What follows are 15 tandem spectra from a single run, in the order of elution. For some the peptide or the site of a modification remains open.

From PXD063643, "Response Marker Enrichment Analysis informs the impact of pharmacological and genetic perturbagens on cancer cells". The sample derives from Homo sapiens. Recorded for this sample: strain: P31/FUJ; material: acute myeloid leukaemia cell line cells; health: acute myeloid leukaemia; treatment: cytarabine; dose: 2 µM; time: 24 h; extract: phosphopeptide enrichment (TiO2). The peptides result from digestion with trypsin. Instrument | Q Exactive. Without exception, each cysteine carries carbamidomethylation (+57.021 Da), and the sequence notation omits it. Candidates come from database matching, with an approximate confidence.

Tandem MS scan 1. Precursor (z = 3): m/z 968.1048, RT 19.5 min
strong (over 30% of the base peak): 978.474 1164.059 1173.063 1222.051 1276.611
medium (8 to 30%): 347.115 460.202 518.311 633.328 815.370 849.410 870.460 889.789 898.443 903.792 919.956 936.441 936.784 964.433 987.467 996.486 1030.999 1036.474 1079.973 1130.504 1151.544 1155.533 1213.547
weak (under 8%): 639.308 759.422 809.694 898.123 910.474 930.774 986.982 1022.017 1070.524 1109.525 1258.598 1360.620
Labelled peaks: [(518.311, "y4"), (633.328, "y5"), (849.410, "y7"), (964.433, "y8"), (1276.611, "y11"), (1222.051, "y22^2+"), (460.202, "b5"), (1258.598, "y11-H2O"), (986.982, "y18-H3PO4^2+"), (1173.063, "y22-H3PO4^2+"), (1213.547, "y22-NH3^2+"), (978.474, "b20-H3PO4^2+")]
Best hit: LSSGDPSTSPSLSQTT(ph)PSKDTDDQSRK (uncertain); alternatively LSSGDPSTSPS(ph)LSQTTPSKDTDDQSRK (outside chance); alternatively LSSGDPSTSPSLS(ph)QTTPSKDTDDQSRK (outside chance)

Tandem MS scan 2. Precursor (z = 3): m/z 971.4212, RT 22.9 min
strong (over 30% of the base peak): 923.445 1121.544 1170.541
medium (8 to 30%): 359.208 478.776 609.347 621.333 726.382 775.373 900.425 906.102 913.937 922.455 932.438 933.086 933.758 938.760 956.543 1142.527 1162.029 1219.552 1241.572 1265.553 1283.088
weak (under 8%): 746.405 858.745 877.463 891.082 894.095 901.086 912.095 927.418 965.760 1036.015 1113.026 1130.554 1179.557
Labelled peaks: [(359.208, "y3"), (609.347, "y5"), (746.405, "y6"), (956.543, "y8"), (478.776, "y8^2+"), (775.373, "y13^2+"), (726.382, "y13-H3PO4^2+"), (1170.541, "y21-H3PO4^2+"), (1265.553, "b14-H3PO4"), (938.760, "precursor-H3PO4^3+")]
Best hit: SGSGSVGNGSSRYS(ph)PSQNS(ph)PIHHIPSR (outside chance); alternatively S(ph)GSGSVGNGSSRYSPSQNS(ph)PIHHIPSR (outside chance); alternatively SGS(ph)GSVGNGSSRYSPSQNS(ph)PIHHIPSR (outside chance); alternatively SGSGS(ph)VGNGSSRYSPSQNS(ph)PIHHIPSR (outside chance)

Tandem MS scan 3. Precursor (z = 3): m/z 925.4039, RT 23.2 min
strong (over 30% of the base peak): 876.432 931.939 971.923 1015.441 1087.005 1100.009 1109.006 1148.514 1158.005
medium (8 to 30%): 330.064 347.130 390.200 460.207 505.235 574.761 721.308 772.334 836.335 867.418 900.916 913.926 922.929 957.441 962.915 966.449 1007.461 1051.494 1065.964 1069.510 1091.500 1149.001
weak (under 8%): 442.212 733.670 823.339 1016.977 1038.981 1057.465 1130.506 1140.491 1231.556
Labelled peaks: [(505.235, "y4"), (721.308, "y6"), (836.335, "y7"), (1148.514, "y10"), (574.761, "y10^2+"), (823.339, "y14^2+"), (971.923, "y17^2+"), (1015.441, "y18^2+"), (1065.964, "y19^2+"), (1158.005, "y21^2+"), (460.207, "b5"), (1130.506, "y10-H2O"), (1231.556, "y11-H3PO4"), (922.929, "y17-H3PO4^2+"), (962.915, "y17-H2O^2+"), (966.449, "y18-H3PO4^2+"), (1016.977, "y19-H3PO4^2+"), (1057.465, "y19-NH3^2+"), (1109.006, "y21-H3PO4^2+"), (1149.001, "y21-H2O^2+")]
Best hit: LSSGDPSTSPSLSQTT(ph)PSKDTDDQSR (favoured); alternatively LSSGDPSTSPSLS(ph)QTTPSKDTDDQSR (outside chance); alternatively LSSGDPSTSPSLSQT(ph)TPSKDTDDQSR (outside chance)

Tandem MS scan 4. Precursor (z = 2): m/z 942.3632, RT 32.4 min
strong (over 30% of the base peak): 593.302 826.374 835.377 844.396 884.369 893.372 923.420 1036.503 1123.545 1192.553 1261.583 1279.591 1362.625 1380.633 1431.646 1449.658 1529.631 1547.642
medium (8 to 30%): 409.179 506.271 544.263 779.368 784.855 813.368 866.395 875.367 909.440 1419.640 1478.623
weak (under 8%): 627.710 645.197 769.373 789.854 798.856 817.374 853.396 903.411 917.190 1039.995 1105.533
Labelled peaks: [(506.271, "y4"), (593.302, "y5"), (779.368, "y7"), (866.395, "y8"), (923.420, "y9"), (1036.503, "y10"), (1123.545, "y11"), (1478.623, "y14"), (1105.533, "y11-H2O"), (1192.553, "y12-H3PO4"), (1279.591, "y13-H3PO4"), (1380.633, "y14-H3PO4"), (1547.642, "y15-H3PO4"), (409.179, "b4-H3PO4"), (893.372, "precursor-H3PO4^2+")]
Best hit: THS(ph)TSS(ph)SLGSGESPFSR (uncertain); alternatively THS(ph)TSSS(ph)LGSGESPFSR (outside chance); alternatively T(ph)HSTSS(ph)SLGSGESPFSR (outside chance); alternatively T(ph)HSTSSS(ph)LGSGESPFSR (outside chance)

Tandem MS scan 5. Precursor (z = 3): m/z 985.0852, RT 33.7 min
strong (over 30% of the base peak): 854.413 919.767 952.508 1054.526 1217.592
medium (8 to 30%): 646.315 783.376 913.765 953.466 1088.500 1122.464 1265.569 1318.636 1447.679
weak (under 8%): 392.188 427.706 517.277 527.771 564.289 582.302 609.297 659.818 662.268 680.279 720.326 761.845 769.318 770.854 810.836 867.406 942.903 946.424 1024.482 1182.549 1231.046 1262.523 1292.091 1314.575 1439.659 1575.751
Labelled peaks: [(517.277, "y4"), (646.315, "y5"), (783.376, "y6"), (392.188, "y6^2+"), (854.413, "y7"), (427.706, "y7^2+"), (953.466, "y8"), (1054.526, "y9"), (527.771, "y9^2+"), (1217.592, "y10"), (609.297, "y10^2+"), (1318.636, "y11"), (659.818, "y11^2+"), (1447.679, "y12"), (1575.751, "y13"), (867.406, "y15^2+"), (680.279, "b6"), (1088.500, "y19-H3PO4^2+"), (1262.523, "y21-H2O^2+"), (1314.575, "y23-H3PO4^2+"), (582.302, "b6-H3PO4"), (662.268, "b6-H2O"), (1122.464, "b10-H3PO4"), (769.318, "b14-H3PO4^2+")]
Best hit: RAPSTS(ph)PS(ph)FEGTQETYTVAHEENVR (favoured); alternatively RAPS(ph)TSPS(ph)FEGTQETYTVAHEENVR (outside chance)

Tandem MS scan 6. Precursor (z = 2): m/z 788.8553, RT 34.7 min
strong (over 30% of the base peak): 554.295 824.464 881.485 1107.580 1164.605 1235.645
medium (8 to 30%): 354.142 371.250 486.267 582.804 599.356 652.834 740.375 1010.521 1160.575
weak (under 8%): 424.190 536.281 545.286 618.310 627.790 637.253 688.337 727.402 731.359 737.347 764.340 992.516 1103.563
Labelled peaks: [(486.267, "y4"), (599.356, "y5"), (727.402, "y6"), (824.464, "y7"), (881.485, "y8"), (1010.521, "y9"), (1107.580, "y10"), (554.295, "y10^2+"), (1164.605, "y11"), (582.804, "y11^2+"), (1235.645, "y12"), (618.310, "y12^2+"), (992.516, "y9-H2O"), (545.286, "y10-H2O^2+"), (652.834, "y13-H3PO4^2+")]
Best hit: SSS(ph)AGPEGPQLDVPR (uncertain); alternatively SS(ph)SAGPEGPQLDVPR (outside chance); alternatively S(ph)SSAGPEGPQLDVPR (outside chance)

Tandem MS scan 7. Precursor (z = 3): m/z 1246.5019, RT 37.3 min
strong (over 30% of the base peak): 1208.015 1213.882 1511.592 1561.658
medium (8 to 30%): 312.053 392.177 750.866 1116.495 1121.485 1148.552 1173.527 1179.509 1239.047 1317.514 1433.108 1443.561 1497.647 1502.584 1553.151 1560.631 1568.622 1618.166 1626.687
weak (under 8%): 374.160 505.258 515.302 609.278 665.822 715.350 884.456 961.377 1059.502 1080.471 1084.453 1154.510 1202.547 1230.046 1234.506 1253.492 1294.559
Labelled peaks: [(392.177, "b3"), (505.258, "b4"), (884.456, "b7"), (1173.527, "b10"), (1059.502, "b18^2+"), (1239.047, "b21^2+"), (1561.658, "b26^2+"), (961.377, "y16-H3PO4^2+"), (1511.592, "y26-H3PO4^2+"), (1230.046, "b21-H2O^2+"), (1294.559, "b22-H2O^2+"), (1553.151, "b26-NH3^2+")]
Best hit: EYVLLHESSDTSEIDRKDDEDEEEEEEVS(ph)DS (favoured); alternatively EYVLLHESSDTSEIDRKDDEDEEEEEEVSDS(ph) (outside chance); alternatively EYVLLHESSDTS(ph)EIDRKDDEDEEEEEEVSDS (outside chance)

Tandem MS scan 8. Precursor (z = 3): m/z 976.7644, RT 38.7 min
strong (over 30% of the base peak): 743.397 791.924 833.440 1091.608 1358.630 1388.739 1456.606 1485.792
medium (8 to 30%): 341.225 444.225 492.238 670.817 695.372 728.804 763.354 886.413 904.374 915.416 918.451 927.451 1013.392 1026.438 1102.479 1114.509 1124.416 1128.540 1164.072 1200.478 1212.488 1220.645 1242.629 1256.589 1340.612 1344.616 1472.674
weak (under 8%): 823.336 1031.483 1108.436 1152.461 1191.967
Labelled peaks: [(1013.392, "y9"), (1212.488, "y11"), (1456.606, "y13"), (728.804, "y13^2+"), (886.413, "b8"), (1102.479, "b10"), (1344.616, "b12"), (1472.674, "b13"), (915.416, "y9-H3PO4"), (1124.416, "y10-NH3"), (1114.509, "y11-H3PO4"), (1358.630, "y13-H3PO4"), (444.225, "int. QPFA")]
Best hit: SEPVKEESSELEQPFAQDTS(ph)SVGPDR (uncertain); alternatively SEPVKEESSELEQPFAQDTSS(ph)VGPDR (outside chance); alternatively SEPVKEESSELEQPFAQDT(ph)SSVGPDR (outside chance)

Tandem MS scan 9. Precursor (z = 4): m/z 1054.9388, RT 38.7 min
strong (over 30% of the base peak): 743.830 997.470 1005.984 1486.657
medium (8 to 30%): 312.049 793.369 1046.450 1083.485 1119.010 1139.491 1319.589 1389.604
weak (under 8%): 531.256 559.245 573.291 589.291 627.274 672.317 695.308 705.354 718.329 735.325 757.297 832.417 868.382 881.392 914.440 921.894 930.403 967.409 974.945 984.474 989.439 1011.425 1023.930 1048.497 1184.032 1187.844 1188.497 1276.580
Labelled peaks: [(589.291, "y6"), (718.329, "y7"), (1048.497, "y10"), (1389.604, "y13"), (695.308, "y13^2+"), (1486.657, "y14"), (743.830, "y14^2+"), (793.369, "y15^2+"), (559.245, "b5"), (735.325, "y14-NH3^2+"), (921.894, "b17-H3PO4^2+"), (531.256, "a5")]
Best hit: AVSDWIDEQEKGSS(ph)EQAESDNMDVPPEDDSKEGAGEQK (outside chance); alternatively AVSDWIDEQEKGS(ph)SEQAESDNMDVPPEDDSKEGAGEQK (outside chance); alternatively AVSDWIDEQEKGSSEQAES(ph)DNMDVPPEDDSKEGAGEQK (outside chance)

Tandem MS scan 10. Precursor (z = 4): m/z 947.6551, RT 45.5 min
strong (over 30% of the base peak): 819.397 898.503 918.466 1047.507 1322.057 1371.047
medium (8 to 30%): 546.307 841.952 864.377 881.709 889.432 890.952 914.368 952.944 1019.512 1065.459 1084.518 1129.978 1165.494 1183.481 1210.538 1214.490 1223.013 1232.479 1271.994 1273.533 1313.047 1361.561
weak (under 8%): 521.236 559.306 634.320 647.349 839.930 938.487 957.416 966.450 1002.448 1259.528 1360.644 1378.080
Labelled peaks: [(521.236, "y5"), (634.320, "y6"), (1214.490, "y20^2+"), (1271.994, "y21^2+"), (1371.047, "y23^2+"), (914.368, "y23^3+"), (546.307, "b4"), (647.349, "b5"), (819.397, "b7"), (918.466, "b8"), (1047.507, "b9"), (1360.644, "b12"), (864.377, "y15-H3PO4^2+"), (957.416, "y16-H3PO4^2+"), (1065.459, "y18-H3PO4^2+"), (1129.978, "y19-H3PO4^2+"), (1165.494, "y20-H3PO4^2+"), (1223.013, "y21-H3PO4^2+"), (1273.533, "y22-H3PO4^2+"), (1322.057, "y23-H3PO4^2+"), (1019.512, "a9")]
Best hit: REFITGDVEPTDAESEWHS(ph)ENEEEEKLAGDMK (probable); alternatively REFITGDVEPTDAES(ph)EWHSENEEEEKLAGDMK (outside chance)
Precursor mass error: +0.9 ppm

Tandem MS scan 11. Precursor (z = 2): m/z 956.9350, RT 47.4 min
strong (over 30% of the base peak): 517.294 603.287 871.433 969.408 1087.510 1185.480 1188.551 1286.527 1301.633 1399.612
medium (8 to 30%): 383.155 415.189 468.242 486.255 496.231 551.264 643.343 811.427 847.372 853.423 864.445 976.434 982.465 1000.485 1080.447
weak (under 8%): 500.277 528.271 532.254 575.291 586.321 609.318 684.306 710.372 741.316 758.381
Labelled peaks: [(517.294, "y5"), (741.316, "y7"), (969.408, "y9"), (1185.480, "y11"), (1286.527, "y12"), (1399.612, "y13"), (586.321, "y6-H3PO4"), (643.343, "y7-H3PO4"), (871.433, "y9-H3PO4"), (1080.447, "y10-H2O"), (1087.510, "y11-H3PO4"), (1188.551, "y12-H3PO4"), (1301.633, "y13-H3PO4"), (383.155, "b4-H2O"), (609.318, "b6-H2O"), (710.372, "b7-H2O")]
Best hit: EVDGLLTSEPMGS(ph)PVSSK (probable)
Precursor mass error: +0.9 ppm
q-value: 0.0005

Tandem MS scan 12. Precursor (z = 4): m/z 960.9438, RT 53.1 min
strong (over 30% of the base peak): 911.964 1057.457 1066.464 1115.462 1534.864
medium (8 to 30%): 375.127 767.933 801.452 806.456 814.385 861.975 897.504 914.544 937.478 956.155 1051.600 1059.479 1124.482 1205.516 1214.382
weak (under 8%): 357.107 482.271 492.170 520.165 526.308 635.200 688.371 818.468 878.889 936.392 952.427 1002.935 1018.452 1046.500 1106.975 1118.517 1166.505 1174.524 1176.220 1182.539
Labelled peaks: [(688.371, "y6"), (801.452, "y7"), (914.544, "y8"), (1051.600, "y9"), (526.308, "y9^2+"), (1534.864, "y14"), (767.933, "y14^2+"), (818.468, "y15^2+"), (861.975, "y16^2+"), (897.504, "y17^2+"), (956.155, "y27^3+")]
Best hit: TVSSDGCST(ph)PSREEGGCSLASTPATTLHLLQLSGQR (outside chance); alternatively TVSS(ph)DGCSTPSREEGGCSLASTPATTLHLLQLSGQR (outside chance); alternatively TVS(ph)SDGCSTPSREEGGCSLASTPATTLHLLQLSGQR (outside chance); alternatively TVSSDGCS(ph)TPSREEGGCSLASTPATTLHLLQLSGQR (outside chance)

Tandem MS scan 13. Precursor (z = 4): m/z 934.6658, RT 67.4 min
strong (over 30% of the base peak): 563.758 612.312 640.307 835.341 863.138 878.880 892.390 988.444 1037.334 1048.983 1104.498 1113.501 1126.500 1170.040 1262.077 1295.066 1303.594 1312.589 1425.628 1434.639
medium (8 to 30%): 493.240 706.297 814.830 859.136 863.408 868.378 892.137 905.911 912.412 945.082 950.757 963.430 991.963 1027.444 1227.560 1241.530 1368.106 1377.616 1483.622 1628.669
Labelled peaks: [(706.297, "y6"), (835.341, "y7"), (963.430, "y8"), (1126.500, "y9"), (563.758, "y9^2+"), (1241.530, "y10"), (1628.669, "y13"), (814.830, "y13^2+"), (878.880, "y14^2+"), (991.963, "y16^2+"), (1048.983, "y17^2+"), (1113.501, "y18^2+"), (1170.040, "y19^2+"), (1227.560, "y20^2+"), (1483.622, "y24^2+"), (892.137, "y29^4+"), (1104.498, "y18-H2O^2+"), (1262.077, "y21-H3PO4^2+"), (1312.589, "y22-H3PO4^2+"), (1434.639, "y24-H3PO4^2+"), (493.240, "b5-NH3"), (640.307, "b6-NH3"), (892.390, "y29^4+ 13C")]
Best hit: LGPQNFIDETS(ph)DIENLLKEEEDYKEENNDSK (favoured); alternatively LGPQNFIDET(ph)SDIENLLKEEEDYKEENNDSK (outside chance)

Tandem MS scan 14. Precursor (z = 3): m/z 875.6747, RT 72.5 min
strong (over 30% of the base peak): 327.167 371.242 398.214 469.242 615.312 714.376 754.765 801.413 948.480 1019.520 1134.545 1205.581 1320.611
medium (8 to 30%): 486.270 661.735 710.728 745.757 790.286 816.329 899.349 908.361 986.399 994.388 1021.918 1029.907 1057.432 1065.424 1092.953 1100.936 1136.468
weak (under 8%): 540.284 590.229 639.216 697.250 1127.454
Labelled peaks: [(371.242, "y3"), (486.270, "y4"), (615.312, "y5"), (714.376, "y6"), (801.413, "y7"), (948.480, "y8"), (1019.520, "y9"), (1134.545, "y10"), (1205.581, "y11"), (1320.611, "y12"), (469.242, "y4-NH3")]
Best hit: AAAAAAAGDS(ph)DS(ph)WDADAFSVEDPVR (probable)
Precursor mass error: -3.1 ppm
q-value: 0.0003

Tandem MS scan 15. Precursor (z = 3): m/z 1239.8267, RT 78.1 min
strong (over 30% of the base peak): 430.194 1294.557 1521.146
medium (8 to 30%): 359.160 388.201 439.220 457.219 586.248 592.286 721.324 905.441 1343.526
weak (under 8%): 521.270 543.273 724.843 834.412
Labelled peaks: [(592.286, "y5"), (721.324, "y6"), (834.412, "y7"), (905.441, "y8"), (1343.526, "y24^2+")]
Best hit: VT(ph)DALPEPEPPGAMAAS(ph)EDEEEEEEALEAMQSR (uncertain)